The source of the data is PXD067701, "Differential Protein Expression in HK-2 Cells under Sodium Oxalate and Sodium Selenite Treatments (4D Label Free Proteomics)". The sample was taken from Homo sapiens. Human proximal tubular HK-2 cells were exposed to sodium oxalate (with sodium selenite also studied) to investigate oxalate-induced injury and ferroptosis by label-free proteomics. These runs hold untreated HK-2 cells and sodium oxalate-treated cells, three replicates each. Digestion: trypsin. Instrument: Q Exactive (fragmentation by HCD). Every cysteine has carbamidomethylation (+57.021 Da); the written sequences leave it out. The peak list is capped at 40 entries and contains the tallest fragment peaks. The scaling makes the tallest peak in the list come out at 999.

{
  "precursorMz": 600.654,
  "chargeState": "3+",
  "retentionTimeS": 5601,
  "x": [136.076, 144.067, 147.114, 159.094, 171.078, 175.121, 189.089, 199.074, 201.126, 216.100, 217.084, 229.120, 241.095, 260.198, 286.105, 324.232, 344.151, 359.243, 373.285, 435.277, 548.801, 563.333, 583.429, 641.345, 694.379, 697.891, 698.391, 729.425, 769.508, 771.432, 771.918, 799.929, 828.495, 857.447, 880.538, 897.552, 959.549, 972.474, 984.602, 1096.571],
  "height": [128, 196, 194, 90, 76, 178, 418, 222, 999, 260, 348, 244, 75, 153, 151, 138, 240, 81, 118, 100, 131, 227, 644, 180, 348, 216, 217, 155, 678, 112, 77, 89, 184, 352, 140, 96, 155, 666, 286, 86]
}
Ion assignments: 175.121 (y1); 241.095 (b4-H2O); 359.243 (y3); 548.801 (y9^2+); 641.345 (y11^2+); 697.891 (y12^2+); 698.391 (y12^2+ 13C); 729.425 (y6); 771.432 (y13^2+); 799.929 (y14^2+); 828.495 (y7); 959.549 (y8)
Proposed peptide: GGSGFLGQHMVEQLLAR (near certain, 99%)
Chemical formula: C78H126N24O23S; Bond coverage: 10 of 16; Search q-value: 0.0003; Taxon: Homo sapiens